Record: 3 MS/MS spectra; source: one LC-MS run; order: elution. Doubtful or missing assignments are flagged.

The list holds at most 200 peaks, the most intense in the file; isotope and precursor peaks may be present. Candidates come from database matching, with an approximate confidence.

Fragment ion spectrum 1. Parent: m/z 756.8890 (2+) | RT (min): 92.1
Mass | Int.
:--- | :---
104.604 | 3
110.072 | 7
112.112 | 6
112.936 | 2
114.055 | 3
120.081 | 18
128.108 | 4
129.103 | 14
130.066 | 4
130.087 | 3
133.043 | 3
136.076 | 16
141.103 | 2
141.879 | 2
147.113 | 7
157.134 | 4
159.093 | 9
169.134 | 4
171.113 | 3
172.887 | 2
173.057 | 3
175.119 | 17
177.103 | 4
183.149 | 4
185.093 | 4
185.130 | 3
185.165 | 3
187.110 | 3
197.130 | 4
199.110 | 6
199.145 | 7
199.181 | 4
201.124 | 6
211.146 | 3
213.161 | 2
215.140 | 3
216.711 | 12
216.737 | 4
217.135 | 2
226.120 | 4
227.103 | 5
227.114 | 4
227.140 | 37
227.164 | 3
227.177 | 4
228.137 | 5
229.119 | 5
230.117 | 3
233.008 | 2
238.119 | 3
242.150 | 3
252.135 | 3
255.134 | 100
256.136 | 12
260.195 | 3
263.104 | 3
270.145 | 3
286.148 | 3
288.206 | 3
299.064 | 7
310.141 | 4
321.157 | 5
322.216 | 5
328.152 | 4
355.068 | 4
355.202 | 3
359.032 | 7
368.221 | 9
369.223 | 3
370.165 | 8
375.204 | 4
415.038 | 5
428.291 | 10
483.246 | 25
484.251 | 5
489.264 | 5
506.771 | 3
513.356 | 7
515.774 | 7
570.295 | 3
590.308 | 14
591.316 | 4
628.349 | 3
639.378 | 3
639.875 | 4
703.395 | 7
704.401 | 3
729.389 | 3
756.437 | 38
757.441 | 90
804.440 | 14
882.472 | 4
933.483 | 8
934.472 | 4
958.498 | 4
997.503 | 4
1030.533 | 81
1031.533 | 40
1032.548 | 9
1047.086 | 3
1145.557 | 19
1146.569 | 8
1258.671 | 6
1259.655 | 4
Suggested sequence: [+26.0157]-LDIDPETITWQR, 0.85
Modifications: an acetaldehyde adduct on the N-terminus | Calculated mass: 1511.7620 Da | Precursor error: +1.0 ppm
Annotation:
y1 +R 175.119
y3 +WQ 489.264
y4 +T 590.308
y5 +I 703.395
y6 +T 804.440
y7 +E 933.483
y8 +P 1030.533
y8^2 515.774
y9 +D 1145.557
b2 +[+26.0157]-LD 255.134
b3 +I 368.221
b4 +D 483.246
y2-NH3 286.148
y8-H2O^2 506.771
a1 112.112
a2 227.140
int TI-H2O 197.130
int PE-CO 199.110
int DI-CO 201.124
int TI 215.140
int PE 227.103
int DI 229.119
int PET-H2O 310.141
int PET 328.152
imm W 159.093
b2 isotope 256.136
b3 isotope 369.223
b4 isotope 484.251
y4 isotope 591.316
y5 isotope 704.401
y8 isotope 1031.533
y9 isotope 1146.569

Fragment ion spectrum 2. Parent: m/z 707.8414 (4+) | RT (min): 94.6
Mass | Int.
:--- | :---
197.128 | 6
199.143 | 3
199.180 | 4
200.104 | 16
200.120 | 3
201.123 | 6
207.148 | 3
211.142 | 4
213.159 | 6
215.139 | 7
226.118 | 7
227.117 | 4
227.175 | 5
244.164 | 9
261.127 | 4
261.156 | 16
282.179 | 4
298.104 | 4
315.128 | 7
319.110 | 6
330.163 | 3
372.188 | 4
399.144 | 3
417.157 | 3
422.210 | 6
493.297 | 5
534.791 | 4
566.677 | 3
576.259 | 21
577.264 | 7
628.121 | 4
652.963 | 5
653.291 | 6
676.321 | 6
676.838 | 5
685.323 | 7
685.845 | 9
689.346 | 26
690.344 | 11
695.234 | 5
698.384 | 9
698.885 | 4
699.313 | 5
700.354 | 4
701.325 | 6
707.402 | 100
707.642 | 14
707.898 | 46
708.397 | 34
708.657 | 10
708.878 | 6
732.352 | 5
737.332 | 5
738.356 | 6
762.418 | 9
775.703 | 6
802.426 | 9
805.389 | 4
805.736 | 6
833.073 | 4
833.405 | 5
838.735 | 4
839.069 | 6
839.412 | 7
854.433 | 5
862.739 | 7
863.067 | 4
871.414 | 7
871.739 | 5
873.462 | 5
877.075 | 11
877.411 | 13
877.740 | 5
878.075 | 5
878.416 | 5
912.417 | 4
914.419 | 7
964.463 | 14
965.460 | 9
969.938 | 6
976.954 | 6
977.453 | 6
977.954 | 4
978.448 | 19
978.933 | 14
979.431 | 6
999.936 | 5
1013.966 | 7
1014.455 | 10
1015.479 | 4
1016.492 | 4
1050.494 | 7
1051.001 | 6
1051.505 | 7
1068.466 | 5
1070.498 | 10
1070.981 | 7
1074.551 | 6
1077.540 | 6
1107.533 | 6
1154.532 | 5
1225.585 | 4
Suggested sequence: AQDTAELFFEDVRLPANALLGEENK and a calcium ion in place of two protons (+37.947 Da), position not fixed by the fragments, 0.40
Annotation:
y2 +NK 261.156
y5 +GEE 576.259
y6 +L 689.346
y7 +L 802.426
y8 +A 873.462
y14^2 762.418
y17^2 +FE[+37.9469]D 976.954
y18^2 +F 1050.494
y19^3 +L 738.356
y22^3 +TAE 838.735
y23^3 +D 877.075
b2 +AQ 200.104
b3 +D 315.128
b17^2 978.448
b18^2 +A 1013.966
b19^2 +L 1070.498
y3-H2O 372.188
b3-NH3 298.104
b4-NH3 399.144
b16-H2O^2 912.417
b17-NH3^2 969.938
int LPA 282.179
int DTAE 417.157
y5 isotope 577.264
y6 isotope 690.344
y22^3 isotope 839.069
y23^3 isotope 877.411
y23^3 2nd isotope 877.740
y23^3 3rd isotope 878.075
y17^2 isotope 977.453
y17^2 2nd isotope 977.954
y18^2 isotope 1051.001
y18^2 2nd isotope 1051.505

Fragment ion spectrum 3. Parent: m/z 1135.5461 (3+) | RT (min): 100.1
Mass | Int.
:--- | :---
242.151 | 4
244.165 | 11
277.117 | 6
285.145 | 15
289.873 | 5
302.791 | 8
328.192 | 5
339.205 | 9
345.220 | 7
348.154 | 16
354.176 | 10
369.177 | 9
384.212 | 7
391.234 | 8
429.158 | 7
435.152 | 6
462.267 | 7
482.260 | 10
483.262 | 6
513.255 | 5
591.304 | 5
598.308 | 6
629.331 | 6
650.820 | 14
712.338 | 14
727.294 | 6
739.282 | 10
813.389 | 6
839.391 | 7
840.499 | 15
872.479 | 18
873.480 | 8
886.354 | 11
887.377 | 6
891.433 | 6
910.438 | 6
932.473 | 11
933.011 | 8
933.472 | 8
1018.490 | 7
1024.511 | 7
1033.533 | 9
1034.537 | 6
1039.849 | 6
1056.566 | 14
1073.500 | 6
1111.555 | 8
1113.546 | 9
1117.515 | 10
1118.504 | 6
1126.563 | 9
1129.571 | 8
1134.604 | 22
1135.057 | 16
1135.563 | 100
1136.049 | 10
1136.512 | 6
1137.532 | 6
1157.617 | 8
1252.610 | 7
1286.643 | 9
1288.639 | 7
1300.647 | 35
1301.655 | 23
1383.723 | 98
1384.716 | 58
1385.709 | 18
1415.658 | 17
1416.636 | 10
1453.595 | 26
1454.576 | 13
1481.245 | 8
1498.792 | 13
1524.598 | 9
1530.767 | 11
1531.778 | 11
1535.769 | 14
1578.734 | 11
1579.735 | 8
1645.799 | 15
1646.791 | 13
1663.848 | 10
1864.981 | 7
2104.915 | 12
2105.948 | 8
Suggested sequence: [+42.0106]-IEVEQALAHPYLEQYYDPSDEPIAEAPFK, 0.85
Modifications: acetylation on the N-terminus | Calculated mass: 3403.6136 Da | Precursor error: +0.8 ppm
Annotation:
y3 +PFK 391.234
y4 +A 462.267
y5 +E 591.304
y8 +PIA 872.479
y12 1300.647
y12^2 650.820
y13 +D 1415.658
y14 +Y 1578.734
b2 +[+42.0106]-IE 285.145
b3 +V 384.212
b4 +E 513.255
b6 +QA 712.338
b9 +LAH 1033.533
b13 1535.769
b14 +Q 1663.848
b10-NH3 1113.546
b14-H2O 1645.799
int AEAP 369.177
int PSDE 429.158
int PIAEA 482.260
int PIAEA isotope 483.262
y8 isotope 873.480
b9 isotope 1034.537
y12 isotope 1301.655
y14 isotope 1579.735
b14-H2O isotope 1646.791

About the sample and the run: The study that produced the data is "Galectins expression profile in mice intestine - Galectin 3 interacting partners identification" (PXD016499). Material from Mus musculus was analysed. Experimental condition: strain: C57BL/6; material: jejunum enterocytes. Enzyme used for proteolysis: trypsin. Which fragmentation method? HCD.